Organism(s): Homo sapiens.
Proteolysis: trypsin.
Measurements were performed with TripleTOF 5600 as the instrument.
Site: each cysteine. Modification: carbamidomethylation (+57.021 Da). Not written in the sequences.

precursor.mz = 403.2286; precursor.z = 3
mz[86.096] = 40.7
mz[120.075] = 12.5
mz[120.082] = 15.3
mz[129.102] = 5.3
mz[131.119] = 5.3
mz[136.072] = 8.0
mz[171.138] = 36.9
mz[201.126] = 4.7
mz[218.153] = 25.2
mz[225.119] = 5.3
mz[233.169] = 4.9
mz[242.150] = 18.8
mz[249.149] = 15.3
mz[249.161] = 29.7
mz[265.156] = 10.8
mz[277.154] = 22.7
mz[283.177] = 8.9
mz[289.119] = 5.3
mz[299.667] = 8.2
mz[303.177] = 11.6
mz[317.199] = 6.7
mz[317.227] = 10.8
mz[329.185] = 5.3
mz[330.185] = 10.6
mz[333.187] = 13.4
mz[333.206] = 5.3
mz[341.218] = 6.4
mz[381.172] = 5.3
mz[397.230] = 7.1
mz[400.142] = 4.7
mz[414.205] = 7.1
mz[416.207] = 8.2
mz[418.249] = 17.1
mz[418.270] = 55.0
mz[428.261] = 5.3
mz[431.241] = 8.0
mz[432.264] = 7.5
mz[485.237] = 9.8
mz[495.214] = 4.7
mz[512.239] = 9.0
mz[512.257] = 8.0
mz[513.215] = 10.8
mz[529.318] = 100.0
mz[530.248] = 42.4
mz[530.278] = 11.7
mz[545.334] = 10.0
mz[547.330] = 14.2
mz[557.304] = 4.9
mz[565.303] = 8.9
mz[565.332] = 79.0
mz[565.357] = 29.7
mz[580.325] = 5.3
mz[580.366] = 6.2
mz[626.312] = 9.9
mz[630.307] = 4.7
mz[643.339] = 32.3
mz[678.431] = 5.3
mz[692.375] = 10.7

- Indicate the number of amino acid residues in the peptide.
  Residues: 11.

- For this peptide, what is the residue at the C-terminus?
  Lysine (K)

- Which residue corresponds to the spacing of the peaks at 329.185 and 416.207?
  The residue mass of serine (S) is 87.032, which matches the gap of 87.022.

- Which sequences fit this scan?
  LQSSNIFTVAK [0.99]

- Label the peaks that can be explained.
  - y2, 218.153
- y4, 418.270
- y5, 565.332
- y6, 678.431
- b2, 242.150
- b3, 329.185
- b4, 416.207
- b5, 530.248
- b6, 643.339
- y1-H2O, 129.102
- y2-NH3, 201.126
- y5-H2O, 547.330
- y8-H2O++, 431.241
- b2-NH3, 225.119
- b5-H2O, 512.239
- b6-NH3, 626.312
- p-H2O+++, 397.230
- immonium L/I, 86.096
- immonium F, 120.082

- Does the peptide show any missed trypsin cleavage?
  Missed cleavages: none.